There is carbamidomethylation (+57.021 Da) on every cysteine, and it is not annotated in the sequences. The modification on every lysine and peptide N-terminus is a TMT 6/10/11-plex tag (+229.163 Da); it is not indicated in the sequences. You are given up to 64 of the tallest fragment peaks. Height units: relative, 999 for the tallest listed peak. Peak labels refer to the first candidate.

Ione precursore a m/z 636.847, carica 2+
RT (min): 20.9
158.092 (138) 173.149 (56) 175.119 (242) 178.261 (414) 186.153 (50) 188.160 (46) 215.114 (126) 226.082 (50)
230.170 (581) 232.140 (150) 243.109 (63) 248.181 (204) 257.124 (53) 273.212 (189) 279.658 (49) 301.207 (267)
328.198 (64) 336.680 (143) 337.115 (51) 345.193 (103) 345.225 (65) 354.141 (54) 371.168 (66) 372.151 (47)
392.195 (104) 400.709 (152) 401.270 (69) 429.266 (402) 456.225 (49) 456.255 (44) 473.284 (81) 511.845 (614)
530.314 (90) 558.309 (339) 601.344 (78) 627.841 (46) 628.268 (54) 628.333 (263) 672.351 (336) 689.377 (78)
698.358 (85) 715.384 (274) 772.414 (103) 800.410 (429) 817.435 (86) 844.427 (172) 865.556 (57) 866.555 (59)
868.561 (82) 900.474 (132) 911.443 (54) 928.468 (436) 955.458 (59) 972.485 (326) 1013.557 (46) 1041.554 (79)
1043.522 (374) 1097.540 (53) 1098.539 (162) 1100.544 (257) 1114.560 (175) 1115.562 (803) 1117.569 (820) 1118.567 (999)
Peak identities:
175.119	y1 +R
232.140	y2 +G
345.225	y3 +I
473.284	y4 +Q
601.344	y5 +Q
715.384	y6 +N
844.427	y7 +E
972.485	y8 +Q
301.207	b1 +A
429.266	b2 +Q
558.309	b3 +E
672.351	b4 +N
800.410	b5 +Q
928.468	b6 +Q
1041.554	b7 +I
158.092	y1-17
215.114	y2-17
328.198	y3-17
456.255	y4-17
698.358	y6-17
955.458	y8-17
911.443	b6-17
273.212	a1
401.270	a2
530.314	a3
772.414	a5
900.474	a6
1013.557	a7
627.841	precursor-18^2
628.333	precursor-17^2
243.109	internal NQ
257.124	internal QQ
354.141	internal QEN-18
371.168	internal NQQ
372.151	internal QEN
230.170	intact tag
Call: AQENQQIGR
Estimated probability: 99%
Close rivals: n/a
Modifications: only the fixed ones
Formula: C49[13C]4H90N17[15N]O18
Theoretical neutral mass: 1271.6785 Da
Intensity explained: 50%
Protein match: Phospholipase DDHD2 isoform X4 (Ddhd2, A0A9J7JBA5)
Protein positions: 272-280
Organism: Cricetulus griseus
Neutral mass: 1271.679 Da

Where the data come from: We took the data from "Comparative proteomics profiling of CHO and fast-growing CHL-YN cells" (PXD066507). Biological source: Cricetulus griseus. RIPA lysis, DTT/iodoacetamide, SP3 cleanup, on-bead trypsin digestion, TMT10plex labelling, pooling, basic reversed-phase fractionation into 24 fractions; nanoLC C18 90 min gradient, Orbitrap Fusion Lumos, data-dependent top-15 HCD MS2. Experimental condition: tmt channels: CHO-K1-IgG cells, CHL-YN-IgG cells, lung tissue (triplicates); fraction: 23. Protease: trypsin. Precursors were fragmented using HCD; instrument: Orbitrap Fusion Lumos.